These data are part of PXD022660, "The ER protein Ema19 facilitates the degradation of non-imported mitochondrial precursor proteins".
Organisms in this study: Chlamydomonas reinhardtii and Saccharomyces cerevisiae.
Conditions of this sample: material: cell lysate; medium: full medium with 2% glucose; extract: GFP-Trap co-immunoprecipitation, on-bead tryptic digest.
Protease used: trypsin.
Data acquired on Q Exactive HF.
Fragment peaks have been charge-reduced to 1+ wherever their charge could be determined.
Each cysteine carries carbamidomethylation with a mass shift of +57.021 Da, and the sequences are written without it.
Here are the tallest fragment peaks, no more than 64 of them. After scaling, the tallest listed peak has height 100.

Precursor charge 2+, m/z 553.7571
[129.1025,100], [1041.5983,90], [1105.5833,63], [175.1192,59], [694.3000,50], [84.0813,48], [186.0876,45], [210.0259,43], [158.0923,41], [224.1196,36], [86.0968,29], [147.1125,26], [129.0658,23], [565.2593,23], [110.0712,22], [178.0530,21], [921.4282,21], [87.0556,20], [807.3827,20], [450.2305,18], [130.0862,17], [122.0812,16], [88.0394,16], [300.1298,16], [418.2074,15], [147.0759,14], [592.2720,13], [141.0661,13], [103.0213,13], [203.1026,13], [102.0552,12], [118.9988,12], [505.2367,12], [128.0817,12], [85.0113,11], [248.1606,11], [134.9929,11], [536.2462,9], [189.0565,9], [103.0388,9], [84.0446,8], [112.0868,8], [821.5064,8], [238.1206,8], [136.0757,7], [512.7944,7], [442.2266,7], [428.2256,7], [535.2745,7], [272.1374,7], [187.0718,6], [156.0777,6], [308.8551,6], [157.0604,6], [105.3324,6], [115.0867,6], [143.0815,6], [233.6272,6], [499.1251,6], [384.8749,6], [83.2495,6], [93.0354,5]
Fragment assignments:
175.1192 → y1+
450.2305 → y4+
565.2593 → y5+
694.3000 → y6+
807.3827 → y7+
921.4282 → y8+
186.0876 → b2+
300.1298 → b3+
87.0556 → a1+
158.0923 → a2+
272.1374 → a3+
84.0446 → E-H2O immonium
86.0968 → L/I immonium
88.0394 → D immonium
102.0552 → E immonium
112.0868 → R-NH3 immonium
Proposed peptide: NANIEDSSTR
Confidence in the match: 99%
Modified residues: none
Chemical formula: C42H71N15O20
Theoretical neutral mass: 1105.5000 Da
Error: -0.3 ppm
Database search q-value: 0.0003
Protein match: Cell division control protein 25 (CDC25, P04821)
Protein positions: 358-367
Measured neutral mass: 1105.500 Da